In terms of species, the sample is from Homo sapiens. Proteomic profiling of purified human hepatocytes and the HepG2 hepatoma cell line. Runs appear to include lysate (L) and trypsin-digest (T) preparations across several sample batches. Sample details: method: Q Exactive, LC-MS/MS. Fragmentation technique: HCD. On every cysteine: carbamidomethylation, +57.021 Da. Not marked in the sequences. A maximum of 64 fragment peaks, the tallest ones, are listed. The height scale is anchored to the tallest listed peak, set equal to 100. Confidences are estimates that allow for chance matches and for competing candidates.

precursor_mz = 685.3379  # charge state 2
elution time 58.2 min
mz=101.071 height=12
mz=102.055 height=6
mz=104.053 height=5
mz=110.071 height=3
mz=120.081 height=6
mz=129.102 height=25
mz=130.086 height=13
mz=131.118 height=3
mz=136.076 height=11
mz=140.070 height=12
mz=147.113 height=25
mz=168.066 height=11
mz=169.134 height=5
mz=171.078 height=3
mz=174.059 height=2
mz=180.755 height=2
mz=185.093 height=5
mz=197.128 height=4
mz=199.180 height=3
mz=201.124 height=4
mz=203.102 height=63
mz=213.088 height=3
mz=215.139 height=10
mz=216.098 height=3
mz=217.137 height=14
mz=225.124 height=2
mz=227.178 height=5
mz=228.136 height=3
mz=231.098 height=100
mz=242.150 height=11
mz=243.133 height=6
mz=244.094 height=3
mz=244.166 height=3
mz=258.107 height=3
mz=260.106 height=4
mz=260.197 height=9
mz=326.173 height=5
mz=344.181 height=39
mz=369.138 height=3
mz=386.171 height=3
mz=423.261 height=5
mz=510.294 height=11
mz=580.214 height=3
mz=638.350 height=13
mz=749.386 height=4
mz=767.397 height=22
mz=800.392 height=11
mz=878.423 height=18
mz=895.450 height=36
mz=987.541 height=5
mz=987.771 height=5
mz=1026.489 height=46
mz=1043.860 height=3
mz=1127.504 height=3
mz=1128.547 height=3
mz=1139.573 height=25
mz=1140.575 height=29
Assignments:
- 147.11: y1
- 260.20: y2
- 423.26: y3
- 510.29: y4
- 638.35: y5
- 767.40: y6
- 895.45: y7
- 1026.49: y8
- 1139.57: y9
- 231.10: b2
- 344.18: b3
- 129.10: y1-H2O
- 130.09: y1-NH3
- 749.39: y6-H2O
- 878.42: y7-NH3
- 213.09: b2-H2O
- 326.17: b3-H2O
- 203.10: a2
- 215.14: int. EL-CO
- 216.10: int. QS
- 225.12: int. EL-H2O
- 243.13: int. EL
- 258.11: int. QE
- 260.11: int. MQ
- 101.07: imm. Q
- 102.06: imm. E
- 104.05: imm. M
- 136.08: imm. Y
- 1140.58: y9 M+1
Candidates, best first:
  TELMQEQSYLK (prob. 99%)
Modifications: none
Calculated monoisotopic mass: 1368.6595 Da
Precursor mass error: +1.3 ppm
Intensity explained: 79%
Backbone bonds with an ion: 9 of 10
Neutral mass: 1368.661 Da
Order not fixed by the main ion series: T1-E2